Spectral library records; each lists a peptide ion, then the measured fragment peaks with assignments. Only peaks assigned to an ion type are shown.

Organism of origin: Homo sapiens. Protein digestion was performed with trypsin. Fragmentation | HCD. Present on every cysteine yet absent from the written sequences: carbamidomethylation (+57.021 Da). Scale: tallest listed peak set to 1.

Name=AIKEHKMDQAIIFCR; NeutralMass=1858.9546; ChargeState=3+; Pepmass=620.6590
m/z (Th)	Relative intensity	label
101.072	0.246	imm Q
102.055	0.209	imm E
110.072	0.750	imm H
120.081	0.539	imm F
133.043	0.082	imm C(cam)
157.134	1.000	a2
158.093	0.235	y1-17
175.119	0.574	y1
185.128	0.104	b2
318.120	0.066	y2-17
335.150	0.071	y2
395.202	0.096	internal KEH
465.189	0.097	y3-17
482.218	0.572	y3
595.303	0.938	y4
708.393	0.458	y5
709.848	0.084	y11^2
779.418	0.365	y6
907.478	0.210	y7
1022.496	0.247	y8
1153.552	0.104	y9
Posterior probability: 0.99